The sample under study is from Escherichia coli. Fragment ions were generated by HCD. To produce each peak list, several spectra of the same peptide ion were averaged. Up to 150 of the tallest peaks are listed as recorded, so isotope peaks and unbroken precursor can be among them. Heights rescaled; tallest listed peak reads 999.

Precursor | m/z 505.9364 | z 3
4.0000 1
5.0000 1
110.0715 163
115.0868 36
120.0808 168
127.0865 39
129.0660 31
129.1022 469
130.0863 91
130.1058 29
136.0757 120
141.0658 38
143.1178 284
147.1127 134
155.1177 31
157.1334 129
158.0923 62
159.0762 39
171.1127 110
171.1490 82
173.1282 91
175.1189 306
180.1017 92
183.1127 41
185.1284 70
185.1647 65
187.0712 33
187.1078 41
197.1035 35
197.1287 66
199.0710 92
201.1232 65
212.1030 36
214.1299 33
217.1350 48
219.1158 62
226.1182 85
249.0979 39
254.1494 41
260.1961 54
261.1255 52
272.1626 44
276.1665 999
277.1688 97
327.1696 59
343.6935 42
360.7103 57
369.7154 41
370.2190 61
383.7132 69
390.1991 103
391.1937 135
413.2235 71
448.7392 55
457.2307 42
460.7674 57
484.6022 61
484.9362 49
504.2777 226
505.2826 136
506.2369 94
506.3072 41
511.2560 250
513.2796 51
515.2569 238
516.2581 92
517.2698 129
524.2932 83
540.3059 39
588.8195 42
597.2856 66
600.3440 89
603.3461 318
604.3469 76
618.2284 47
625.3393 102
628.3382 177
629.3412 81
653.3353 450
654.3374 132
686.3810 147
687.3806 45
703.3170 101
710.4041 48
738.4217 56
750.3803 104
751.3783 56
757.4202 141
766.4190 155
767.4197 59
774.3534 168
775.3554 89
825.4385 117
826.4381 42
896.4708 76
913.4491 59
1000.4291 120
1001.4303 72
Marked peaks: y1 +R (175.1189), y2 +T (276.1665), y3 +D (391.1937), y4 +I (504.2777), y5 +V (603.3461), y6 +M(+15.99) (750.3803), b2 +GR (214.1299), b4 +VG (370.2190), b6 +PG (524.2932), b7 +E (653.3353), b7^2+ (327.1696), b8 +L (766.4190), b8^2+ (383.7132), b9 +M(+15.99) (913.4491), b9^2+ (457.2307), y1-NH3 (158.0923), y6-CH4SO (686.3810), b2-NH3 (197.1035), a7 (625.3393), a8 (738.4217), parent-CH4SO^3+ (484.6022), internal GPG (212.1030), internal VGP (254.1494), y2 isotope (277.1688), parent-CH4SO^3+ isotope (484.9362), y4 isotope (505.2826), y5 isotope (604.3469), b7 isotope (654.3374), y6-CH4SO isotope (687.3806), y6 isotope (751.3783), b8 isotope (767.4197)
Peptide call: GRVGPGELM(+15.99)VIDTR [almost certain, 99%]
Formula: C63H110N20O21S; Theoretical neutral mass: 1514.7875 Da; Bond coverage: 10 of 13; Source protein: Glutamate synthase [NADPH] large chain (gltB, P09831); Position in protein: 389-402; Species: Escherichia coli; Order not shown by the fragments: G1-R2, V3-G4, P5-G6